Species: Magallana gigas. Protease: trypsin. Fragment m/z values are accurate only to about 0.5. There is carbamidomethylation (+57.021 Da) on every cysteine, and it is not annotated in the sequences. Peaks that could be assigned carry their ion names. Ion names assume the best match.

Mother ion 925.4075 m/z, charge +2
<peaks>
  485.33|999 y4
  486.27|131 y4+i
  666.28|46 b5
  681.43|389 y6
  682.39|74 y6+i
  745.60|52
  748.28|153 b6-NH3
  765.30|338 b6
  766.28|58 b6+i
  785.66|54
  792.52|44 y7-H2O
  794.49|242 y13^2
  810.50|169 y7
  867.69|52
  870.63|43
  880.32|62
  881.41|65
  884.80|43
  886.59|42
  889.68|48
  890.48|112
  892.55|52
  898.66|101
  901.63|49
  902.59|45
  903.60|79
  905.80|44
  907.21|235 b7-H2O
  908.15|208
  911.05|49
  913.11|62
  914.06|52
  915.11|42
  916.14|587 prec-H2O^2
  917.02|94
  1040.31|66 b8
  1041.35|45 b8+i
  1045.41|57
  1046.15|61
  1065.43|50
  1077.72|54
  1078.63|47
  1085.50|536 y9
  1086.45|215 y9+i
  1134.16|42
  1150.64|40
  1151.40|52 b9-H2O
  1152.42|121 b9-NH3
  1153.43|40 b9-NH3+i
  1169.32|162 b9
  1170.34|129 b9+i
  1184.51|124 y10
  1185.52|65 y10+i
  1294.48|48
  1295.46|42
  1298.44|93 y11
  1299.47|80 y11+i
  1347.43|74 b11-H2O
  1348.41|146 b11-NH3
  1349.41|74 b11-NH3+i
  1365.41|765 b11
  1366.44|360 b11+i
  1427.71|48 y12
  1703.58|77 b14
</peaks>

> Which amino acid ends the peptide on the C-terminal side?
Residue: lysine (K).

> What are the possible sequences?
DFCENVCDEPVPQLK
Estimated probability: 0.99

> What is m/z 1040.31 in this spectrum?
Ion b8 is the peak at m/z 1040.31: the first 8 residues (DFCENVCD), charge 1+.

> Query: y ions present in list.
y4, y6, y7, y9, y10, y11, y12 and y13.

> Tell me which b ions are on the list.
b5, b6, b8, b9, b11 and b14.

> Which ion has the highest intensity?
That peak, m/z 485.33, is y4: the last 4 residues (PQLK), charge 1+.